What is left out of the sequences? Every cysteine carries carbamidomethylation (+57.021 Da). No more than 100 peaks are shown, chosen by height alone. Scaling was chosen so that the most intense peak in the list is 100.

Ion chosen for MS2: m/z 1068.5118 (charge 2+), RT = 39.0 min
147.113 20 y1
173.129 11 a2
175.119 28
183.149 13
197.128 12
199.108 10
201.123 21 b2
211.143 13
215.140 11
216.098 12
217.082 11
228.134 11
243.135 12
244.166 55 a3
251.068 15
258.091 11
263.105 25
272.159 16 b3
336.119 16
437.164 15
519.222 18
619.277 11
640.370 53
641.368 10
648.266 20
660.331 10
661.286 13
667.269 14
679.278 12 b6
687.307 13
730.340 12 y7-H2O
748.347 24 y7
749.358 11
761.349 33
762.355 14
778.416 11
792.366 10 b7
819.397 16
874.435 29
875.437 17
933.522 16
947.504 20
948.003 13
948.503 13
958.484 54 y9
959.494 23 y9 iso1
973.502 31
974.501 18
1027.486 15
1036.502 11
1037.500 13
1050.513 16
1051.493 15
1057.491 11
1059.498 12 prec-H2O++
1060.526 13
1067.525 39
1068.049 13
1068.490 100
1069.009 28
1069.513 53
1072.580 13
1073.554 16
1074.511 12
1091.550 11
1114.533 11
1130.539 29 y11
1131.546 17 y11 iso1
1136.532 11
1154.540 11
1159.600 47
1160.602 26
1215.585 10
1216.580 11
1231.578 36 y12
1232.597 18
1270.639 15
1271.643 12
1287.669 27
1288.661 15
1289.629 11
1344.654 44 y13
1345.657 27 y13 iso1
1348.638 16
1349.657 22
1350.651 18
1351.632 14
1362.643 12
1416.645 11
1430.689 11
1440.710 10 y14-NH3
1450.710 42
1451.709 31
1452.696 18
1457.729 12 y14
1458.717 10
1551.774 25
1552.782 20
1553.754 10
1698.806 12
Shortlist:
1. SLAMEM[Oxidation]ILTGDPISAEDAQK 98%
Calculated monoisotopic mass: 2135.0126 Da
Mass error: -1.7 ppm
Matched intensity: 23%
Cleavages seen: 9 of 19
Protein match: enoyl-CoA hydratase (PMEA_00026268, A0AAU9VYX3)
Residues whose order the peaks leave open: S1-L2, M4-M6, G10-D11, P12-I13, S14-Q19
Another precursor seems to contribute: YGDTFTYQSVVILECDPK (2+, m/z 1068.00): b3 336.119, b4 437.164, y4 519.222, y5 648.266, y6 761.349, y7 874.435, y8 973.502, y10 1159.600, y11 1287.669, y13 1551.774

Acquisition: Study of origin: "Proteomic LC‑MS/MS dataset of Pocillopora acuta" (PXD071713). This one is from Pocillopora acuta. Sample conditions: material: whole larvae (pool of 10); time: planula larva. Digest: trypsin. Measured on Q Exactive HF (HCD).